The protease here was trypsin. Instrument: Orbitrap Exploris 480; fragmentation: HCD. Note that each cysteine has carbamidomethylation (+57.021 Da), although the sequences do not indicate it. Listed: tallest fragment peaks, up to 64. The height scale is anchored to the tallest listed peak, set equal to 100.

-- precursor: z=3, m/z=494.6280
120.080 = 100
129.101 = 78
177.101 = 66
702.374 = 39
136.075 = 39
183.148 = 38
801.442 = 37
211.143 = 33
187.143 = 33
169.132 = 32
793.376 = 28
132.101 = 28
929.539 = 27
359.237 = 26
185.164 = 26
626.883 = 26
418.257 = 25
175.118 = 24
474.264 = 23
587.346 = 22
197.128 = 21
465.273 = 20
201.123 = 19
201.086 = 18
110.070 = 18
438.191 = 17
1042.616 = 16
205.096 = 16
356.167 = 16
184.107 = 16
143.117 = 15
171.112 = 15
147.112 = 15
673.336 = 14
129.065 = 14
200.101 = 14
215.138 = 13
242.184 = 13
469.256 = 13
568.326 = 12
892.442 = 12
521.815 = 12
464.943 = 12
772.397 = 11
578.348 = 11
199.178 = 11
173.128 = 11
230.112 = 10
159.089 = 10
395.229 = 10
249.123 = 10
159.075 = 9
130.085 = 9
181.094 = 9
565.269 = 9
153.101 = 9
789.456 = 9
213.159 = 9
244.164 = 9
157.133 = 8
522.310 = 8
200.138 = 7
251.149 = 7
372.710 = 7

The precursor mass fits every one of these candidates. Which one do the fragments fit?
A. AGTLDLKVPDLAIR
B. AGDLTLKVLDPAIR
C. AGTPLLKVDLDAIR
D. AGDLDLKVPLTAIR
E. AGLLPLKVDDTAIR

Which one? C, AGTPLLKVDLDAIR. b and y ions that find a matching peak: 6 for A, 3 for B, 14 for C, 3 for D and 3 for E.

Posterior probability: 0.99
Peak identities:
mz,ion
175.12,y1
359.24,y3
474.26,y4
587.35,y5
702.37,y6
801.44,y7
929.54,y8
465.27,y8++
1042.62,y9
521.82,y9++
578.35,y10++
626.88,y11++
418.26,y11+++
129.07,b2
230.11,b3